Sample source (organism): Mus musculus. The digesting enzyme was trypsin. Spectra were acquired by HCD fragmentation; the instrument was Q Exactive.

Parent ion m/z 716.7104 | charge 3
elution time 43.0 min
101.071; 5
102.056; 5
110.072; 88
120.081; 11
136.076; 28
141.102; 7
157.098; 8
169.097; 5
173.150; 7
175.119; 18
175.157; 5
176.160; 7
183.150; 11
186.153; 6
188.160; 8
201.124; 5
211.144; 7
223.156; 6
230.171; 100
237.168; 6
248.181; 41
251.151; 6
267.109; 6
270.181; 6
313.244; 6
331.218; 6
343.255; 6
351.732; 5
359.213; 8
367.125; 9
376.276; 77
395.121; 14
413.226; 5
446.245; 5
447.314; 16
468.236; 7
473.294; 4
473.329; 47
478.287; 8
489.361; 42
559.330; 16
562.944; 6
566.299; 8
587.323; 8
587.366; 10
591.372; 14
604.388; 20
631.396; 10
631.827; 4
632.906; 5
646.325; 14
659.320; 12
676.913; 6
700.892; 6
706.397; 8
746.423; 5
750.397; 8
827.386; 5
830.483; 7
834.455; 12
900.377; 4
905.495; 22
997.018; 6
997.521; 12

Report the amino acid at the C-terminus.
Lysine (K).

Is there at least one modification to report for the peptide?
Yes. Modification(s): a TMT 6/10/11-plex tag on the N-terminus and a TMT 6/10/11-plex tag on K14.

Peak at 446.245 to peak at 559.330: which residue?
Gap 113.085: leucine or isoleucine (L/I), residue mass 113.084.

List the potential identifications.
(tmt)-ESLFQAHIQDMNEK(tmt)
Probability correct: 0.99

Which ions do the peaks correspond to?
mz,ion
230.171,tag ion
110.072,imm. H
376.276,y1
905.495,b6
559.330,b3
834.455,b5
120.081,imm. F
359.213,b1
750.397,y4
706.397,b4
331.218,a1
446.245,b2
101.071,imm. Q
102.056,imm. E

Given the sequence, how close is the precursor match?
The expected m/z is 716.7102, making the error +0.3 ppm.

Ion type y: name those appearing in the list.
y1 and y4.